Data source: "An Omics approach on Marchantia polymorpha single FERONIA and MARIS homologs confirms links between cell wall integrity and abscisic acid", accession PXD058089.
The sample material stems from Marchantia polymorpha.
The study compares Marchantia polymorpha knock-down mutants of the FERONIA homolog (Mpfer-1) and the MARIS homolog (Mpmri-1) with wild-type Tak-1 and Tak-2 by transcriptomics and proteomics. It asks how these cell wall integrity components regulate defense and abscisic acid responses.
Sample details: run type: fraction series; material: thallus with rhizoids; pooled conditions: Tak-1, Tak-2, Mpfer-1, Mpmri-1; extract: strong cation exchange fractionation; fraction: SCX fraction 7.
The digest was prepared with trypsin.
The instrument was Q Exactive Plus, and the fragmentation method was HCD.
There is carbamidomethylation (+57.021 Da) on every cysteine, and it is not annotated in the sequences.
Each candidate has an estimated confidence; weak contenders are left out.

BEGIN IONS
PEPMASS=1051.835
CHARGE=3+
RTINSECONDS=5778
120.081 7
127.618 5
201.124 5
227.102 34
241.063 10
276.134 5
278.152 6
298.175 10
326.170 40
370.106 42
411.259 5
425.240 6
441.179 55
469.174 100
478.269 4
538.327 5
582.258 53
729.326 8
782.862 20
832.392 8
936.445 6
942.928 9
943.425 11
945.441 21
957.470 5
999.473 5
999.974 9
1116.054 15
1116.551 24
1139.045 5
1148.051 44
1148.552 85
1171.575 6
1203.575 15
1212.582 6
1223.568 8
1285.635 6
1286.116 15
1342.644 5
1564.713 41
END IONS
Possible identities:
* CPEVLFQ(+0.98)PSLIGMEASGIHETTYNSIMK | 0.30
* CPEVLFQPSLIGMEASGIHETTYNSIMK picked at isotope +1 | 0.20
* CPEVLFQPSLIGM(+15.99)EAAGIHETTYNSIMK picked at isotope +1 | 0.05
Neutral mass: 3152.483 Da
Marked peaks (first sequence):
1223.57,y10
832.39,y15-NH3^2+
120.08,immonium F
1285.64,b11
278.15,y2
957.47,y8
478.27,y4